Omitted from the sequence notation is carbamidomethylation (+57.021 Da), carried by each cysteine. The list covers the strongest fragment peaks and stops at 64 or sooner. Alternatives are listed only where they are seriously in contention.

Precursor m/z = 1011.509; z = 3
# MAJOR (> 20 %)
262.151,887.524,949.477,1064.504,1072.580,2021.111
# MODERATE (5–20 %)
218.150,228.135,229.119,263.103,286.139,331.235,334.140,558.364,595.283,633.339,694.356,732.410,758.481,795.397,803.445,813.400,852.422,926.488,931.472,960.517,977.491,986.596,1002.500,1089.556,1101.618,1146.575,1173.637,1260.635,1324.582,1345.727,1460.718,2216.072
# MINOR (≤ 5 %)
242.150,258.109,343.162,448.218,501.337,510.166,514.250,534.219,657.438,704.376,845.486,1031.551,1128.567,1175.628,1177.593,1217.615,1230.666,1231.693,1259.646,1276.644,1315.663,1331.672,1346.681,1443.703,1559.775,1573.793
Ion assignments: 218.15 -> y2, 228.14 -> int(GGL), 229.12 -> b2, 242.15 -> int(GLA), 286.14 -> int(DIG), 331.24 -> y3, 343.16 -> int(GDLG), 501.34 -> y5, 514.25 -> b5, 558.36 -> y6, 657.44 -> y7, 758.48 -> y8, 795.40 -> b8-H2O, 813.40 -> b8, 887.52 -> y9, 926.49 -> b9, 986.60 -> y10, 1089.56 -> b10, 1101.62 -> y11, 1128.57 -> b11-H2O, 1146.58 -> b11, 1230.67 -> y12, 1259.65 -> b12, 1443.70 -> y14-NH3, 1460.72 -> y14, 1573.79 -> y15
Peptide call: LDIGDLGELYGLAELDDEDVETVGGLLAK (confidence 0.99)
Modifications: none
Formula: C133H214N30O50
Calculated monoisotopic mass: 3031.5125 Da
Explained intensity: 35%
Cleavages seen: 19 of 28
Protein match: Magnesium and cobalt efflux protein CorC (corC1, A0ABY3Z7B4)
Protein positions: 350-378
Neutral mass: 3031.505 Da

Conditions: Derived from Streptomyces rimosus subsp. rimosus. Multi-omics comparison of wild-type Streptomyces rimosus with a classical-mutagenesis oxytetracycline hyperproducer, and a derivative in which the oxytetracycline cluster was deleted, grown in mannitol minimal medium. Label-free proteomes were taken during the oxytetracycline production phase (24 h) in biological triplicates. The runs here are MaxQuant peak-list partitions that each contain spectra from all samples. Sample details: material: cells. Protease used: trypsin. The experiment used Q Exactive HF as its mass spectrometer. Multiply charged fragments may be listed at their singly charged m/z, since the data were charge-deconvoluted.